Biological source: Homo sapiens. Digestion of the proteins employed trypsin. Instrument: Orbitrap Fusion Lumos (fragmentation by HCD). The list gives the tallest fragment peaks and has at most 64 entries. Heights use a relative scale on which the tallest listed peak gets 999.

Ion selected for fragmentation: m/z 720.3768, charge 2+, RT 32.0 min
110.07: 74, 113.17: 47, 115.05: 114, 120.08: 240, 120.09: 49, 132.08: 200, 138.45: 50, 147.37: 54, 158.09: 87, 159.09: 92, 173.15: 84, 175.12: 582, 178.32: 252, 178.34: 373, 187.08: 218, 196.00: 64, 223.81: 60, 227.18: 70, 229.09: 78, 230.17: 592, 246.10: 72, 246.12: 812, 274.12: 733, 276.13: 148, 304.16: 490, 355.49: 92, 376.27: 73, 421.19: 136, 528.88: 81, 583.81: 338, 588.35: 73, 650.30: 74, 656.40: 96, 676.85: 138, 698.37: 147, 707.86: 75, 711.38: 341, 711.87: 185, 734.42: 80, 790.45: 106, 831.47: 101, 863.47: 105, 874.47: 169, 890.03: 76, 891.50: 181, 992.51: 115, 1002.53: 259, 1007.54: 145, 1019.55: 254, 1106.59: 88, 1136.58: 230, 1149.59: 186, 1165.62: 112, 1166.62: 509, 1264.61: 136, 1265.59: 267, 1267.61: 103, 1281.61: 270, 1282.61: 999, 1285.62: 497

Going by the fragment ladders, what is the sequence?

A neutral mass of 1438.739 Da follows from the precursor at m/z 720.3768 with charge 2+.

y ladder, starting at 19.018 for water plus a proton, read from the C-terminus:
y1 175.12: +156.10 = R
y2 304.16: +129.04 = E
y4 790.45: +486.29 = a gap that could be E + K(+229.16)
y5 891.50: +101.05 = T
y6 1019.55: +128.05 = Q
y7 1166.62: +147.07 = F
Last y -> MH+ (whole peptide): 273.13 = a gap that could be C(+57.02) + L/I, or S + W

Starting from a proton (1.007), the b series reads from the N-terminus:
b2 274.12: +273.11 = a gap that could be C(+57.02) + L/I, or S + W
b3 421.19: +147.07 = F
b5 650.30: +229.11 = a gap that could be Q + T
b6 1007.54: +357.24 = K(+229.16)
b7 1136.58: +129.04 = E
(MH+ - H2O) less the final b ion: 285.16 = a gap that could be E + R, or V + W

So far the sequence reads {273.11}FQTK[TMT6plex]EER, with masses in place of the unread parts.

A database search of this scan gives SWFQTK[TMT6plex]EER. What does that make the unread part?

273.11 Da is SW, whose residues add up to 273.111.
Peptide mass: 1438.741 Da (calculated).

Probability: 99%
Ions assigned: 120.08 -> F immonium; 158.09 -> y1-NH3+; 159.09 -> W immonium; 175.12 -> y1+; 230.17 -> tag ion; 246.12 -> a2+; 274.12 -> b2+; 276.13 -> int FQ; 304.16 -> y2+; 421.19 -> b3+; 583.81 -> y7++; 588.35 -> int TK[TMT6plex]E; 650.30 -> b5+; 676.85 -> y8++; 711.38 -> prec-H2O++; 790.45 -> y4+; 874.47 -> y5-NH3+; 891.50 -> y5+; 1002.53 -> y6-NH3+; 1007.54 -> b6+; 1019.55 -> y6+; 1136.58 -> b7+; 1149.59 -> y7-NH3+; 1166.62 -> y7+